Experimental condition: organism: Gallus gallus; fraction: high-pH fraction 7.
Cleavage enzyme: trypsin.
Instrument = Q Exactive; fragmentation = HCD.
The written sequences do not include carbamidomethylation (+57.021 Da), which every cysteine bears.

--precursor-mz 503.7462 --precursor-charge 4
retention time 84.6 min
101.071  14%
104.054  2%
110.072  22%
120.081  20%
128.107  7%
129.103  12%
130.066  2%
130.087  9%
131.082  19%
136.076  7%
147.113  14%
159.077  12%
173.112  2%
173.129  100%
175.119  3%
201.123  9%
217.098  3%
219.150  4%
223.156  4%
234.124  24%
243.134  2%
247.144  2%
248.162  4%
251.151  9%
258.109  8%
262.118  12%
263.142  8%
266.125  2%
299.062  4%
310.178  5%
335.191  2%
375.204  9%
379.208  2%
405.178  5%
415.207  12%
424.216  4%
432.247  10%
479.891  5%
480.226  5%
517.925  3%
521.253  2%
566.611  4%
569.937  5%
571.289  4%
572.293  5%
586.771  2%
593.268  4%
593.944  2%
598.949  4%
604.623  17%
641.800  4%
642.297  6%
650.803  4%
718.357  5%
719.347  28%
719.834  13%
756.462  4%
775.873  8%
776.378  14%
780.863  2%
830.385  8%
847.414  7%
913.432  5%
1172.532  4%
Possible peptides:
* SINFLHQVCHDQTPSTK, near certain, 99%
Modifications: only the fixed ones
Chemical formula: C86H134N26O28S
Intensity explained: 65%
Backbone bonds with an ion: 12 of 16
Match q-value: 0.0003
Protein: Tubulin gamma complex component 3 (TUBGCP3, A0A8V0YDA9)
Position in protein: 589-605
Observed mass: 2010.956 Da
Stretches of unproven order: S1-I2, V8-C9, D11-T13
Fragment ions: y1 at 147.113, y2 at 248.162, y3 at 335.191, y4 at 432.247, y7 at 776.378, y8 at 913.432, y10 at 1172.532, y10²⁺ at 586.771, y11²⁺ at 650.803, y12³⁺ at 479.891, y13²⁺ at 775.873, y14³⁺ at 566.611, y15³⁺ at 604.623, b2 at 201.123, y1-H2O at 129.103, y1-NH3 at 130.087, y11-H2O²⁺ at 641.800, y11-NH3²⁺ at 642.297, b14-H2O²⁺ at 830.385, a2 at 173.129, internal-LH-CO at 223.156, internal-NF-CO at 234.124, internal-LH at 251.151, internal-NF at 262.118, internal-HQ at 266.125, internal-INF at 375.204, internal-LHQ at 379.208, imm Q at 101.071, imm H at 110.072, imm F at 120.081, y12³⁺ iso1 at 480.226